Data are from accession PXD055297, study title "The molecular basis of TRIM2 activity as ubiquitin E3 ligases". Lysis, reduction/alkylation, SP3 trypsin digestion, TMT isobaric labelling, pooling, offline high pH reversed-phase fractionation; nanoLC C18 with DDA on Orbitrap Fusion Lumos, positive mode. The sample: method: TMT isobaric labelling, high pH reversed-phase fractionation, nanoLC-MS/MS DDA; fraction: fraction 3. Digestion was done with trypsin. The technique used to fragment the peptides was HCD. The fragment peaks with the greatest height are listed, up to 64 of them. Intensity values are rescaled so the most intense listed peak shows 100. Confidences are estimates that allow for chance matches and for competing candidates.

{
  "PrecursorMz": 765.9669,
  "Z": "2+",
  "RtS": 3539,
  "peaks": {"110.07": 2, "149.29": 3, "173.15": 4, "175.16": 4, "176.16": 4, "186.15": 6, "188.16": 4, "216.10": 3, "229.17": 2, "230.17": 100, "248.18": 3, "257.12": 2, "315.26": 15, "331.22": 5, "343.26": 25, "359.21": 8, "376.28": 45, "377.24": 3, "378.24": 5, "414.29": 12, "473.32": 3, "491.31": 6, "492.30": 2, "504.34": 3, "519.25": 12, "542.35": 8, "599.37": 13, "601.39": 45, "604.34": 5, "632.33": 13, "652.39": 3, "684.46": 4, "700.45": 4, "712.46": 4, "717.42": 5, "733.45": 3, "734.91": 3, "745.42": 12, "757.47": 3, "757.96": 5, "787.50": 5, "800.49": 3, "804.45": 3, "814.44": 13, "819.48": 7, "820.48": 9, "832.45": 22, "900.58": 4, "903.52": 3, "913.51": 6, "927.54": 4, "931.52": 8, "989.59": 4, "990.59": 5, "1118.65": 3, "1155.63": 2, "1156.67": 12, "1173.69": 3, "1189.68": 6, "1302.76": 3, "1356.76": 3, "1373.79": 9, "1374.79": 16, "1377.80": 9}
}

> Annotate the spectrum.
  376.28 y1 +K[TMT6plex]
  819.48 y5
  989.59 y7 +GI
  343.26 b1 +[TMT6plex]-L
  414.29 b2 +A
  542.35 b3 +Q
  599.37 b4 +G
  712.46 b5 +I
  315.26 a1
  684.46 a5
  257.12 int. AQG
  230.17 cleaved tag

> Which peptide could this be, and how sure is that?
[TMT6plex]-LAQGISQLDK[TMT6plex]
Posterior probability: 99%

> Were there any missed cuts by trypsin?
None were missed.

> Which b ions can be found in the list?
b1, b2, b3, b4 and b5.

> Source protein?
Conserved oligomeric Golgi complex subunit 5 (Cog5, Q8C0L8, Mus musculus), residues 64 to 73.

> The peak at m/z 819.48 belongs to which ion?
The ion at m/z 819.48 is y5, corresponding to the last 5 residues (SQLDK), charge 1+.